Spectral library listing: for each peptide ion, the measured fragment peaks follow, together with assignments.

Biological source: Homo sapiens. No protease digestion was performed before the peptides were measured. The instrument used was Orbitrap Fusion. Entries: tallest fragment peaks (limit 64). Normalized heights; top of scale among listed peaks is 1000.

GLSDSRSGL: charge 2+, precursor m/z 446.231
BEGIN PEAKS
86.097 <163> [immonium L/I]
91.057 <215>
92.057 <20>
110.071 <12>
115.087 <10>
143.118 <225> [a(2)]
149.045 <52>
167.055 <140>
168.056 <31>
171.113 <82> [b(2)]
173.482 <24>
203.067 <10>
224.065 <12>
226.044 <30>
227.114 <21>
258.145 <16> [b(3)]
324.987 <13>
341.018 <15>
342.997 <25>
359.029 <264>
361.026 <12>
361.178 <21> [y(7)^2]
406.205 <16>
429.090 <17>
430.090 <596>
432.256 <10> [y(4)]
437.727 <17>
448.100 <39>
449.078 <55>
519.289 <164> [y(5)]
608.267 <11>
616.305 <14> [b(6)]
634.315 <86> [y(6)]
646.316 <37>
650.967 <43>
683.028 <64>
686.987 <74>
703.336 <17> [b(7)]
719.051 <1000>
721.347 <471> [y(7)]
760.357 <18> [b(8)]
873.443 <187>
891.455 <235> [parent]
END PEAKS
Reliability: high, 99%

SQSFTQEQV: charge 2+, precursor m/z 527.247
BEGIN PEAKS
84.044 <49> [immonium E-H2O]
84.080 <24>
86.096 <59>
101.071 <24> [immonium Q]
102.055 <31> [immonium E]
105.066 <15>
110.071 <40>
118.086 <37> [y(1)]
129.065 <19>
129.102 <22>
132.102 <12>
136.075 <14>
173.128 <15>
173.479 <24>
173.488 <12>
181.060 <12>
187.108 <14>
197.128 <52>
216.098 <39> [b(2)]
228.134 <17> [y(2)-H2O]
229.118 <28> [y(2)-NH3]
230.114 <11>
239.114 <21>
240.098 <22>
246.145 <19> [y(2)]
258.108 <18>
266.161 <13>
285.120 <18> [b(3)-H2O]
340.149 <20>
341.218 <12>
365.218 <14>
375.223 <13>
404.677 <21>
432.189 <16> [b(4)-H2O]
450.197 <17> [b(4)]
513.282 <13>
517.768 <18>
533.234 <22> [b(5)-H2O]
553.686 <18>
564.935 <10>
583.895 <14>
604.295 <13> [y(5)]
607.710 <13>
614.334 <27>
661.292 <13> [b(6)-H2O]
679.303 <29> [b(6)]
808.350 <21> [b(7)]
838.394 <22> [y(7)]
839.034 <11>
935.467 <28>
936.402 <55> [b(8)]
1035.464 <26>
1052.544 <1000>
END PEAKS
Reliability: high, 99%

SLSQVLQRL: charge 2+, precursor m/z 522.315
BEGIN PEAKS
84.081 <19>
86.096 <260> [immonium L/I]
87.055 <17>
101.071 <18> [immonium Q]
105.066 <35>
108.045 <20>
120.081 <18>
132.102 <61> [y(1)]
136.076 <20>
167.056 <13>
173.129 <360> [a(2)]
173.478 <16>
173.487 <36>
181.061 <18>
187.108 <48>
201.124 <142> [b(2)]
216.098 <110> [int(SQ)]
242.150 <19> [int(LQ)]
257.196 <26>
270.145 <17> [b(3)-H2O]
271.177 <13> [y(2)-NH3]
288.156 <24> [b(3)]
288.203 <64> [y(2)]
299.062 <28>
301.060 <41>
315.167 <37> [int(SQV)]
381.224 <13>
398.204 <37> [b(4)-H2O]
399.235 <20> [y(3)-NH3]
416.214 <17> [b(4)]
416.262 <146> [y(3)]
418.037 <15>
447.760 <29> [b(8)-H2O^2]
497.273 <15> [b(5)-H2O]
505.103 <13>
506.107 <33>
515.283 <64> [b(5)]
515.330 <45>
529.346 <307> [y(4)]
599.118 <57>
603.112 <55>
626.361 <14>
628.365 <15> [b(6)]
628.415 <265> [y(5)]
712.409 <31>
730.420 <40>
738.461 <19>
739.444 <29> [y(6)-NH3]
756.473 <122> [y(6)]
780.425 <30>
798.435 <55>
825.504 <16>
826.480 <48> [y(7)-NH3]
830.487 <25>
841.344 <16>
843.504 <674> [y(7)]
858.481 <58>
893.507 <15>
911.519 <74>
912.522 <185> [b(8)]
1025.479 <22>
1025.610 <166>
1043.477 <84>
1043.621 <1000> [parent]
END PEAKS
Reliability: high, 99%

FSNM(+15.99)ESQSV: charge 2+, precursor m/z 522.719
BEGIN PEAKS
84.044 <108> [immonium E-H2O]
84.081 <119>
86.096 <156>
87.055 <47> [immonium N]
101.071 <51> [immonium Q]
102.055 <49> [immonium E]
118.086 <195> [y(1)]
120.080 <170> [immonium F]
129.065 <30>
129.102 <123>
132.101 <52>
159.112 <62>
167.055 <44>
169.052 <27>
173.128 <33>
173.487 <38>
181.061 <30>
187.107 <40> [y(2)-H2O]
197.129 <28>
198.087 <56>
205.118 <307> [y(2)]
207.112 <32> [a(2)]
216.098 <36>
219.133 <43>
262.085 <37>
277.085 <34>
299.062 <52>
302.059 <78>
315.166 <34> [y(3)-H2O]
333.177 <35> [y(3)]
349.116 <28> [int(SNM(+15.99))]
349.151 <38> [b(3)]
411.657 <31>
418.034 <29>
420.210 <44> [y(4)]
423.122 <36>
457.725 <36>
491.196 <39>
496.187 <76> [b(4)]
505.201 <30>
506.102 <35>
513.204 <93>
514.274 <172>
561.227 <26> [b(5)-CH4SO]
599.116 <96>
601.111 <127>
625.229 <179> [b(5)]
677.224 <28>
694.253 <36> [b(6)-H2O]
699.403 <36>
712.259 <46> [b(6)]
822.306 <74> [b(7)-H2O]
823.295 <51> [b(7)-NH3]
827.403 <73>
840.318 <325> [b(7)]
840.470 <27>
897.428 <32>
909.340 <162> [b(8)-H2O]
910.328 <65> [b(8)-NH3]
914.442 <46>
927.351 <376> [b(8)]
1008.408 <142>
1026.414 <512>
1043.409 <1000>
END PEAKS
Reliability: high, 99%

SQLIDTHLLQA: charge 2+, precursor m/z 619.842
BEGIN PEAKS
86.094 <27> [immonium L/I]
101.071 <10> [immonium Q]
105.066 <71>
110.071 <36> [immonium H]
147.076 <19>
181.061 <43>
199.071 <24> [b(2)-NH3]
200.103 <38> [y(2)-H2O]
201.087 <27> [y(2)-NH3]
216.098 <213> [b(2)]
218.114 <56> [y(2)]
239.114 <21> [int(TH)]
251.151 <16> [int(HL)]
329.182 <78> [b(3)]
343.198 <22>
352.198 <23> [int(THL)]
354.141 <37> [int(DTH)]
439.231 <19>
442.267 <12> [b(4)]
467.225 <60> [int(IDTH)]
552.315 <31>
580.310 <84>
665.399 <14>
675.384 <11>
682.390 <18> [y(6)]
693.393 <77>
708.367 <20>
795.401 <23> [b(7)]
797.416 <75> [y(7)]
806.480 <28>
821.451 <22>
890.468 <11> [b(8)-H2O]
893.471 <13> [y(8)-NH3]
896.403 <11>
908.486 <47> [b(8)]
910.498 <106> [y(8)]
934.536 <38>
1006.562 <14> [y(9)-NH3]
1021.568 <225> [b(9)]
1023.585 <197> [y(9)]
1036.546 <10>
1092.523 <13>
1113.579 <16>
1121.637 <15> [a(10)]
1131.616 <38> [b(10)-H2O]
1149.629 <320> [b(10)]
1220.649 <50>
1221.652 <52>
1238.675 <1000> [parent]
END PEAKS
Reliability: high, 99%